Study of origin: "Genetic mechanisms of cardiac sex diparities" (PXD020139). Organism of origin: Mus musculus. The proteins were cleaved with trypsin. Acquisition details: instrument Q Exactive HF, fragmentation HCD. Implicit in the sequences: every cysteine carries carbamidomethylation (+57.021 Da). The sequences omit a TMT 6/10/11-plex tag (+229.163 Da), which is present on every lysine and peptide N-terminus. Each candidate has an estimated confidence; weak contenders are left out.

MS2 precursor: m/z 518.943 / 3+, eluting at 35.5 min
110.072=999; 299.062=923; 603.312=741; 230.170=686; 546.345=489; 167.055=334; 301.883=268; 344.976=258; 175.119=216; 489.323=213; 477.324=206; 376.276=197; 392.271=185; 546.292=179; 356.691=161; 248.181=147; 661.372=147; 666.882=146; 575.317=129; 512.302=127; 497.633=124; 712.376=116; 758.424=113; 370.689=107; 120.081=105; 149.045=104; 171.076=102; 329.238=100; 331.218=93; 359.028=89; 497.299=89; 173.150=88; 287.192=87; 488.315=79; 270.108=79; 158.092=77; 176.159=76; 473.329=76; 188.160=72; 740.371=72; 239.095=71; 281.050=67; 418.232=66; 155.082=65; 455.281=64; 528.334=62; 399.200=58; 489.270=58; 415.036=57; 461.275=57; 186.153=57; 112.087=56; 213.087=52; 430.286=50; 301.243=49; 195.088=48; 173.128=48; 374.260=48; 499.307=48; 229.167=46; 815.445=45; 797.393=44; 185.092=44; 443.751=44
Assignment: GMAGGHGPDGP(+15.99)K, probability 75%
Ions assigned:
ion	m/z
imm(H)	110.072
b5	603.312
whole tag	230.170
y3	546.345
y2	489.323
y1	376.276
b4	546.292
y4	661.372
a5	575.317
a6	712.376
y5	758.424
b6++	370.689
b1	287.192
int. GPD	270.108
b6	740.371
b2	418.232
y3-H2O	528.334
b7++	399.200
b3	489.270
a3	461.275
y6	815.445
b7	797.393